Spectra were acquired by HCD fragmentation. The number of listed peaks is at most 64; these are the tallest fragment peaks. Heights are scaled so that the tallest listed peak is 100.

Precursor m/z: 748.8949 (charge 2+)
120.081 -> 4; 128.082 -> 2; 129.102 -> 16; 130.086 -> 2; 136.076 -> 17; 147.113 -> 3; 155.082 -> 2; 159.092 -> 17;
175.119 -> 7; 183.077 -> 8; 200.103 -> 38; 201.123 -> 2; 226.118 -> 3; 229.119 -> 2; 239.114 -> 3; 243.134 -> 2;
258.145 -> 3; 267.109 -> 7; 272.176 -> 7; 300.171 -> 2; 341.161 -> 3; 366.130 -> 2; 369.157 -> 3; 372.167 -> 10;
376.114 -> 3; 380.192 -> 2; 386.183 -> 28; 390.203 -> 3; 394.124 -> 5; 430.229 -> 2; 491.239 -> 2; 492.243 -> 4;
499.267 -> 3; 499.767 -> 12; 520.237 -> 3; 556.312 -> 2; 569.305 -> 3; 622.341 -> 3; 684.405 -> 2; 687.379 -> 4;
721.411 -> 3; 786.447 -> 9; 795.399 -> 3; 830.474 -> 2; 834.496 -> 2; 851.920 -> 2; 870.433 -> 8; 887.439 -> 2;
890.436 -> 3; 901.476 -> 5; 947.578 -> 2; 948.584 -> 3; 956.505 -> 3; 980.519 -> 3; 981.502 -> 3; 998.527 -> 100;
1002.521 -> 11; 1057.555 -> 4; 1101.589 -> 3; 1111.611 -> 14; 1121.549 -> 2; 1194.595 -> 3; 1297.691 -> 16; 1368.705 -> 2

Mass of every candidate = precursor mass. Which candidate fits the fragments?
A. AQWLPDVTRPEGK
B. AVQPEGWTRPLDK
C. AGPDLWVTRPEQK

Select A (AQWLPDVTRPEGK). How many b and y ions match? 13 for A, 2 for B and 3 for C.

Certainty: 99%
Annotation: y1+ = 147.11, y4+ = 430.23, y6+ = 687.38, y7+ = 786.45, y8+ = 901.48, y9+ = 998.53, y9++ = 499.77, y10+ = 1111.61, y10++ = 556.31, y11+ = 1297.69, b2+ = 200.10, b3+ = 386.18, b4+ = 499.27, y1-H2O+ = 129.10, y1-NH3+ = 130.09, y5-NH3+ = 569.31, y9-H2O+ = 980.52, y9-NH3+ = 981.50, b2-NH3+ = 183.08, b3-NH3+ = 369.16, internal VT = 201.12, internal WL-CO = 272.18, internal WL = 300.17, imm. W = 159.09